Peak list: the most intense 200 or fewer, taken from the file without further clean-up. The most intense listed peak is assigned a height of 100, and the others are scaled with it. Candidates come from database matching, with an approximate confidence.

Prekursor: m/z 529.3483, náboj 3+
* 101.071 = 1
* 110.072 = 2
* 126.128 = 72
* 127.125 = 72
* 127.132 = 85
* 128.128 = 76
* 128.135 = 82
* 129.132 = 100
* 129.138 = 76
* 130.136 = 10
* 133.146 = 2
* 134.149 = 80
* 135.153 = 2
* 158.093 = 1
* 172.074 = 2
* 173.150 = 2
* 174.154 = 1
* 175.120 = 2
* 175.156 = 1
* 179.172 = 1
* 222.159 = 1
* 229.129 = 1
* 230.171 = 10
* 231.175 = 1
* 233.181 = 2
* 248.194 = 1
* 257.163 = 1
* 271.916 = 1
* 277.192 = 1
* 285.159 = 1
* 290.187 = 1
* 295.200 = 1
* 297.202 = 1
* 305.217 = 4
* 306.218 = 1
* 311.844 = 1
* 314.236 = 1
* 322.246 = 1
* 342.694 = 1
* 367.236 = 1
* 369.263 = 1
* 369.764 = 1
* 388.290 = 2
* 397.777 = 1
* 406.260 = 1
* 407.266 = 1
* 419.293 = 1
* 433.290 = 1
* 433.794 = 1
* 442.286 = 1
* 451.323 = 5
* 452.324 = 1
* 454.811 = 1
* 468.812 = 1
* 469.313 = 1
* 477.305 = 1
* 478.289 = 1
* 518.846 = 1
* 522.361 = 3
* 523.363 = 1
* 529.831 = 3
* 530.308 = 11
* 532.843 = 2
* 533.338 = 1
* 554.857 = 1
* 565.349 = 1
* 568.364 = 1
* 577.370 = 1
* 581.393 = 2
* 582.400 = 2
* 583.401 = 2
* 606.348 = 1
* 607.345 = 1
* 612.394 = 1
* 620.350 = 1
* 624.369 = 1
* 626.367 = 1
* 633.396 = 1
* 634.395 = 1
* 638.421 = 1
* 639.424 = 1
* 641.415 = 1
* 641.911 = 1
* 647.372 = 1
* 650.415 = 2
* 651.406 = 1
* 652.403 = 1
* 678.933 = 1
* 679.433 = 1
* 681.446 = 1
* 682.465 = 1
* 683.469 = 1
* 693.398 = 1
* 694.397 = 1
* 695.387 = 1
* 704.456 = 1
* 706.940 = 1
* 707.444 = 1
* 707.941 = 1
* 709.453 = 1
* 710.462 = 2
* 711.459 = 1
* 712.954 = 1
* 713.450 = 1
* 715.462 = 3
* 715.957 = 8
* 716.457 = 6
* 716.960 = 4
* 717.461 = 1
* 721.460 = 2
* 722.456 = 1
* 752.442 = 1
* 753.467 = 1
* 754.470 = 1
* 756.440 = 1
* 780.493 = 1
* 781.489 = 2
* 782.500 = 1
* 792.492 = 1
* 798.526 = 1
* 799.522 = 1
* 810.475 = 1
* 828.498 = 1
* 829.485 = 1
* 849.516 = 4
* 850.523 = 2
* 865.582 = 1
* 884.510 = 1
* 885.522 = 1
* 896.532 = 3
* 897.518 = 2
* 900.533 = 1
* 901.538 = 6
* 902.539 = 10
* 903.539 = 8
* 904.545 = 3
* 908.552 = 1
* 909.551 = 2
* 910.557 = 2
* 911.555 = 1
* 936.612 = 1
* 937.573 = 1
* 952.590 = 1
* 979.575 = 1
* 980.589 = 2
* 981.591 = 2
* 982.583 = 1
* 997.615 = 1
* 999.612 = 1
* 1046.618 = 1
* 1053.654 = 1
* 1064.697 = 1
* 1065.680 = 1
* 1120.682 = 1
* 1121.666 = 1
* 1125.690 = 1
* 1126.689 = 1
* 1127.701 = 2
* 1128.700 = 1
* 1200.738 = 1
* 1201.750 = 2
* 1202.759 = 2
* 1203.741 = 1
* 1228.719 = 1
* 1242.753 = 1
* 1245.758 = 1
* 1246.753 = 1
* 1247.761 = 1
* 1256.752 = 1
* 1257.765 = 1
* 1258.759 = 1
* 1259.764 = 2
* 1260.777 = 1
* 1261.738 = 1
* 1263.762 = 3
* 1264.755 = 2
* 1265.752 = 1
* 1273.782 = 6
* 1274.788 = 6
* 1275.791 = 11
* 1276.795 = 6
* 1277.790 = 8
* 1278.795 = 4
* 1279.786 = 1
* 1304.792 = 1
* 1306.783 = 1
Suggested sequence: [+304.2071]-K[+304.2071]GAAQAK[+304.2071]
Certainty: 0.90
Other possibilities: none
Mods: a TMTpro tag on the N-terminus, a TMTpro tag on K1 and a TMTpro tag on K7
Chemical formula: C52[13C]21H127N13[15N]6O18
Theoretical neutral mass: 1585.0133 Da
Bond coverage: 6 of 6
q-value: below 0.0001
Protein: Nucleolin (Ncl, P09405)
Organism: Mus musculus
Peak labels: imm. Q (101.071) | reporter (126.128) | reporter (127.125) | reporter (127.132) | reporter (128.128) | reporter (128.135) | reporter (129.132) | reporter (129.138) | reporter (130.136) | reporter (133.146) | reporter (134.149) | reporter (135.153) | whole tag (305.217) | whole tag isotope (306.218) | b(1)(2+) (369.263) | b(1)(2+) isotope (369.764) | b(2)(2+) (397.777) | b(3)(2+) (433.290) | b(3)(2+) isotope (433.794) | y(1) (451.323) | y(1) isotope (452.324) | b(4)(2+) (468.812) | b(4)(2+) isotope (469.313) | y(2) (522.361) | y(2) isotope (523.363) | b(5)(2+) (532.843) | b(6)(2+) (568.364) | y(3)-NH3 (633.396) | y(3)-NH3 isotope (634.395) | y(3) (650.415) | y(4) (721.460) | y(5) (792.492) | y(6) (849.516) | y(6) isotope (850.523) | b(3) (865.582) | b(4) (936.612)

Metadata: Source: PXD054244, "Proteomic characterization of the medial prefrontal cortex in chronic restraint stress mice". Source organism: Mus musculus. Experimental condition: material: medial prefrontal cortex. The proteins underwent trypsin digestion. Spectra were acquired on Orbitrap Fusion Lumos.